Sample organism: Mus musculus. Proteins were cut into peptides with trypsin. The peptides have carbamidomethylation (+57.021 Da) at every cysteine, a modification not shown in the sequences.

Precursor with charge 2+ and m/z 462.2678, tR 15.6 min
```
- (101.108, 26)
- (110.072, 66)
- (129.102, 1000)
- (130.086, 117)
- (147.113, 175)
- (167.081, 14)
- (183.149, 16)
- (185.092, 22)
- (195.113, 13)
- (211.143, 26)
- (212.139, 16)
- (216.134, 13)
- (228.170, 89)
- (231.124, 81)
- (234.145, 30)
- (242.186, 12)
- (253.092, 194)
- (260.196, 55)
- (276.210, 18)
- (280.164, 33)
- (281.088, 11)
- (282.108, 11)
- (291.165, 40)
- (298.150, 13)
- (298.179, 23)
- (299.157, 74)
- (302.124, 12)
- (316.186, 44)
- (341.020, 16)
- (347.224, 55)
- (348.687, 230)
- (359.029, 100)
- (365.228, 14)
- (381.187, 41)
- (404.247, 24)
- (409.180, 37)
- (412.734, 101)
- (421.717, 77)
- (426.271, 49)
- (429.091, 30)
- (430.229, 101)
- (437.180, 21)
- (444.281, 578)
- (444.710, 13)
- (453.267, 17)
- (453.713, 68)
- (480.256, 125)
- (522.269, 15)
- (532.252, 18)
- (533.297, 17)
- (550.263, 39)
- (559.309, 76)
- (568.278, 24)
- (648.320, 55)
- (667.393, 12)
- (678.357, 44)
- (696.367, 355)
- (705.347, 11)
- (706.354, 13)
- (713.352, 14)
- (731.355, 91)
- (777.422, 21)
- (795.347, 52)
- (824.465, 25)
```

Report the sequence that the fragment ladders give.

In neutral form, the 2+ precursor at m/z 462.2678 has a mass of 922.521 Da.

From the C-terminus, the y series, with water plus one proton (19.018) as its origin:
y1 147.113: +128.095 = K
y2 260.196: +113.083 = L/I
y4 444.281: +184.085 = a gap that fits P + S (order open)
y5 559.309: +115.028 = D
y6 696.367: +137.058 = H
y7 824.465: +128.098 = K
Step from the final y ion to the whole peptide (MH+): 99.06 = V

Reading the b ions from the N-terminus, with a proton (1.007) as the start:
b2 228.170: +227.163 = a gap that fits K + V (order open)
b3 365.228: +137.058 = H
b4 480.256: +115.028 = D
b(n) 777.422: +297.166 = a gap, not read here
How far from the last b ion to MH+ minus water? 128.10 = K

Reading, N- to C-terminus: VKHD<184.085>LK (unresolved stretches are given as masses). L is written for L/I.

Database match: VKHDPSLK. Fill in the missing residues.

PS accounts for the 184.085 gap (calc. 184.085).
The peptide's calculated mass is 922.524 Da.

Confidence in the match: 99%
Ions assigned: 129.10: y1-H2O+, 444.28: y4+, 696.37: y6+, 348.69: y6++, 253.09: internal HD, 147.11: y1+, 480.26: b4+, 130.09: y1-NH3+, 412.73: y7++, 228.17: b2+, 559.31: y5+, 110.07: Imm-H, 260.20: y2+, 426.27: y4-H2O+, 678.36: y6-H2O+, 381.19: internal KHD, 101.11: Imm-K, 211.14: b2-NH3+, 824.47: y7+, 185.09: internal PS, 777.42: b7+, 437.18: internal HDPS, 453.27: precursor-H2O++, 167.08: internal PS-H2O, 365.23: b3+, 242.19: y2-H2O+